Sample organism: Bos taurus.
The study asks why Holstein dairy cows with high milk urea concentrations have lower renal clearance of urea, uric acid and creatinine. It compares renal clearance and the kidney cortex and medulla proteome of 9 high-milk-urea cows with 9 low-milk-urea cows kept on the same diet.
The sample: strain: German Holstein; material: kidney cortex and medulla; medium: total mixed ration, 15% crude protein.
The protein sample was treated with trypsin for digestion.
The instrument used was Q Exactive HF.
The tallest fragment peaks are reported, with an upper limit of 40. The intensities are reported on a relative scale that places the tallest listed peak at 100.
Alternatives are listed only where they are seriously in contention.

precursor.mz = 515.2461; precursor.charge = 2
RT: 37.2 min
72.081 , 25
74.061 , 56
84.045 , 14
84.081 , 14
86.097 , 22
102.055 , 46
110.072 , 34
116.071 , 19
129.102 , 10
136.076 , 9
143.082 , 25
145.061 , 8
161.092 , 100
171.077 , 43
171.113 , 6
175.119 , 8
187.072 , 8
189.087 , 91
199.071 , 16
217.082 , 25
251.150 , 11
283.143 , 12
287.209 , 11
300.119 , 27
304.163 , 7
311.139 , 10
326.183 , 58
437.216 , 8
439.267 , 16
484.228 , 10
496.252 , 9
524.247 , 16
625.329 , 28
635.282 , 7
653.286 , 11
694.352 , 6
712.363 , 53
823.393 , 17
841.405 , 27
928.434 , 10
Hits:
1. TSEGGPPAEGK	high
Formula: C42H68N12O18
Calculated mass: 1028.4775 Da
Error: +0.2 ppm
Bonds covered: 3 of 10
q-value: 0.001
Protein: C-type lectin domain family 3 member B (CLEC3B, A0A3Q1LZS5)
Protein positions: 5-15
Taxon: Bos taurus
Annotation: 74.061 (a1); 84.045 (immonium E-H2O); 84.081 (immonium K-NH3); 102.055 (immonium E); 129.102 (y1-H2O); 161.092 (a2); 171.077 (b2-H2O); 187.072 (EG internal); 189.087 (b2); 199.071 (SE-H2O internal); 217.082 (SE internal); 300.119 (b3-H2O); 694.352 (y8-H2O); 712.363 (y8); 823.393 (y9-H2O); 841.405 (y9); 928.434 (y10)